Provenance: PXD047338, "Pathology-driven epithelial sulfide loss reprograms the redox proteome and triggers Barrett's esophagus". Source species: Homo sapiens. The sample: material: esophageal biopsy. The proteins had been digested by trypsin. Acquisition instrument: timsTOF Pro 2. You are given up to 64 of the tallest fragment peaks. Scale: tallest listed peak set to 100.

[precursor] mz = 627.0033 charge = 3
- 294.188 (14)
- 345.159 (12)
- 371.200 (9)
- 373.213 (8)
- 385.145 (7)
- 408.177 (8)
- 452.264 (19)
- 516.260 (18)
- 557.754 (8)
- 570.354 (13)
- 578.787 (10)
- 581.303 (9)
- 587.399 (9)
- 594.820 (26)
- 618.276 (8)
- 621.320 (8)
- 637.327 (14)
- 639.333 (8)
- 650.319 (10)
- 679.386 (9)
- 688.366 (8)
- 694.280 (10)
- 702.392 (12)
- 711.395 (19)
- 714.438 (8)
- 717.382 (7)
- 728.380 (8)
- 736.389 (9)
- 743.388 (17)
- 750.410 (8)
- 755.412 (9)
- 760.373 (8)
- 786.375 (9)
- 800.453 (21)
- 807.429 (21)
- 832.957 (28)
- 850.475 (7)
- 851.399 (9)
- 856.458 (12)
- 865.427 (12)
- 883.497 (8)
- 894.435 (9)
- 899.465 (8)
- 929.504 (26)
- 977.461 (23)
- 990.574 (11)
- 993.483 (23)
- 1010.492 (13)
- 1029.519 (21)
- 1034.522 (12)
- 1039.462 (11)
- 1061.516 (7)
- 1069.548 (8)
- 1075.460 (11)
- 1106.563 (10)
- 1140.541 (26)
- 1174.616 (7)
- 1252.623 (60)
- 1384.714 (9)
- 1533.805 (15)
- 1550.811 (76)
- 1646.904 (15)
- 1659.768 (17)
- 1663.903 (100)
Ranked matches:
* TNLFKNVDEKLTETAR [90%]
Elemental formula: C81H135N23O28
Theoretical neutral mass: 1877.9847 Da
Precursor error: +1.8 ppm
Matched intensity: 29%
Bond coverage: 5 of 15
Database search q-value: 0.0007
Protein match: Putative histone PARylation factor 1-like (A8MVJ9)
Position in protein: 183-198
Peak annotations: 581.303 (y10 2+); 621.320 (parent-NH3 3+); 702.392 (b12 2+); 800.453 (y7-H2O); 929.504 (y8-H2O); 1061.516 (b9); 1533.805 (y13-NH3); 1550.811 (y13); 1646.904 (y14-NH3); 1663.903 (y14)